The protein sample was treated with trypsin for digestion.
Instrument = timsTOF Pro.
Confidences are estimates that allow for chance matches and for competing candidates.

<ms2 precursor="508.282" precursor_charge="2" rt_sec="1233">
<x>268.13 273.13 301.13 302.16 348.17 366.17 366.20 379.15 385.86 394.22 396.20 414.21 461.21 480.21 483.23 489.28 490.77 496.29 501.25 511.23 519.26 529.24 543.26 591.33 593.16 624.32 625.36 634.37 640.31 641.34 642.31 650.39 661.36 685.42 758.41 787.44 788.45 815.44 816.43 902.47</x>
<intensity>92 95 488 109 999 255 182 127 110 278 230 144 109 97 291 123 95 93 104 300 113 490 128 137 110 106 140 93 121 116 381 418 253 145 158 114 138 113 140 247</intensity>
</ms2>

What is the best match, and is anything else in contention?
EVHYLLNK
How sure: fairly confident, 95%

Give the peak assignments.
int HY-28 (273.13), int HY (301.13), b3-18 (348.17), b3 (366.17), y6^2 (394.22), int HYL (414.21), a4 (501.25), b4-18 (511.23), b4 (529.24), b5-18 (624.32), b5 (642.31), y5 (650.39), y6 (787.44)

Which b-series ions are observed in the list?
b3, b4 and b5.

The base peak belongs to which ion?
Peak at m/z 348.17, assigned b3-18: the first 3 residues (EVH), charge 1+ after loss of water.

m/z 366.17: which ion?
That's b3 at m/z 366.17, in other words the first 3 residues (EVH), charge 1+.